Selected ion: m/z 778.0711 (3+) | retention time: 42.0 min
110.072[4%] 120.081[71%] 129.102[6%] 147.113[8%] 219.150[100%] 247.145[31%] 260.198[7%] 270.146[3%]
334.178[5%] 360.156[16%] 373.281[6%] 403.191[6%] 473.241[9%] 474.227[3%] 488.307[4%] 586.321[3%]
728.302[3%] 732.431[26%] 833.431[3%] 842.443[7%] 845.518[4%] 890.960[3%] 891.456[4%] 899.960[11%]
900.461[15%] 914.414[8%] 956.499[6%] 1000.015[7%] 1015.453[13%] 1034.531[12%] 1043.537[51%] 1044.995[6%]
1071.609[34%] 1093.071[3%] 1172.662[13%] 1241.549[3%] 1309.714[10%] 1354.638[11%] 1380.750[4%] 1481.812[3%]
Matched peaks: 110.072 H immonium, 120.081 F immonium, 129.102 y1-H2O, 147.113 y1, 219.150 a2, 247.145 b2, 260.198 y2, 334.178 b3, 360.156 PFD internal, 373.281 y3, 473.241 IPFD internal, 488.307 y4, 586.321 PFDLI internal, 732.431 y6, 833.431 y15-H2O 2+, 842.443 y15 2+, 845.518 y7, 890.960 y16-H2O 2+, 891.456 y16-NH3 2+, 899.960 y16 2+, 900.461 y16 2+ M+1, 956.499 y17 2+, 1000.015 y18 2+, 1034.531 y19-H2O 2+, 1043.537 y19 2+, 1071.609 y9, 1093.071 y20 2+, 1172.662 y10, 1309.714 y11, 1380.750 y12, 1481.812 y13
Candidate peptides:
1) FVSSLDAMTAHTPEIPFDLIK (very high)
PTMs: none
Formula: C107H166N24O32S
Monoisotopic mass: 2331.1821 Da
Mass error: +4.0 ppm
Share of listed intensity explained: 89%
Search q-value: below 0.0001
Taxon: Methanococcus maripaludis
Residues whose order the peaks leave open: A7-M8, P13-E14, P16-F17

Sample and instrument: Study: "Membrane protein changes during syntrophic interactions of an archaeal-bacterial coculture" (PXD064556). The study covers Nitratidesulfovibrio vulgaris str. Hildenborough and Methanococcus maripaludis S2. Experimental condition: treatment: monoculture; material: whole cells; medium: CCMA medium, anaerobic, 37 °C; time: stationary phase. The protease here was trypsin. Instrument used: Orbitrap Exploris 480. Fragmentation used: HCD.